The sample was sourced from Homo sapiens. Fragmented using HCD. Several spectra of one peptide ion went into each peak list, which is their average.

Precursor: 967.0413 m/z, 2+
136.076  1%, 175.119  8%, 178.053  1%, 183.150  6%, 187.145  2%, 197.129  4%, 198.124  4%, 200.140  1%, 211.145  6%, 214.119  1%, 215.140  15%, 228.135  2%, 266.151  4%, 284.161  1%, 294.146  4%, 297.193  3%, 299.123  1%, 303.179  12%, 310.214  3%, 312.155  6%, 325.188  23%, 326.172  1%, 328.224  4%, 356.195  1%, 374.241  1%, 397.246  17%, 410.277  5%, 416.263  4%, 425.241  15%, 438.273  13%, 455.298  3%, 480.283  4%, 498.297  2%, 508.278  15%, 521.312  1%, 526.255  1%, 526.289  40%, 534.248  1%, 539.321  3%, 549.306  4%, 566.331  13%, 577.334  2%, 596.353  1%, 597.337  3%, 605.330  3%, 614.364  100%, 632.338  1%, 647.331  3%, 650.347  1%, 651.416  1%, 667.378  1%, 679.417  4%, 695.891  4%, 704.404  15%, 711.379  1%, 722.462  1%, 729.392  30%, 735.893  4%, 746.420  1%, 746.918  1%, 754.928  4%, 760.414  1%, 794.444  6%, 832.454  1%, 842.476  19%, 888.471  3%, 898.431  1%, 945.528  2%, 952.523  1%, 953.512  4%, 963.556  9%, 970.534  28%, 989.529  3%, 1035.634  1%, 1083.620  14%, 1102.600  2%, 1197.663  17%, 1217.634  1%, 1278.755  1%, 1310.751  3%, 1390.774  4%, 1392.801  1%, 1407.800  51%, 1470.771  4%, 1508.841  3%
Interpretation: Q[-17.0265]SLLTPLNLQIDPTIQR, probability 99%
Monoisotopic mass: 1932.0680 Da
Bonds covered: 13 of 16
From protein: Keratin, type II cytoskeletal 6A (KRT6A, P02538)
Residues: 142-158
Taxon: Homo sapiens
Order not shown by the fragments: Q1-L3, P13-T14
Fragment ions:
175.119 y1
303.179 y2
416.263 y3
614.364 y5
729.392 y6
842.476 y7
970.534 y8
1083.620 y9
1197.663 y10
1310.751 y11
1407.800 y12
704.404 y12^2
1508.841 y13
754.928 y13^2
312.155 b3
425.241 b4
526.289 b5
963.556 b9
596.353 y5-18
597.337 y5-17
711.379 y6-18
952.523 y8-18
953.512 y8-17
1390.774 y12-17
695.891 y12-17^2
746.420 y13-17^2
294.146 b3-18
508.278 b5-18
605.330 b6-18
832.454 b8-18
284.161 a3
397.246 a4
498.297 a5
183.150 internal PL-28
187.145 internal LT-28
197.129 internal LT-18
200.140 internal LN-28
211.145 internal PL
215.140 internal LT
228.135 internal LN
310.214 internal LLT-18
325.188 internal PLN
326.172 internal IDP
328.224 internal LLT
356.195 internal NLQ
438.273 internal PLNL
566.331 internal PLNLQ
679.417 internal PLNLQI
746.918 y13-17^2 13C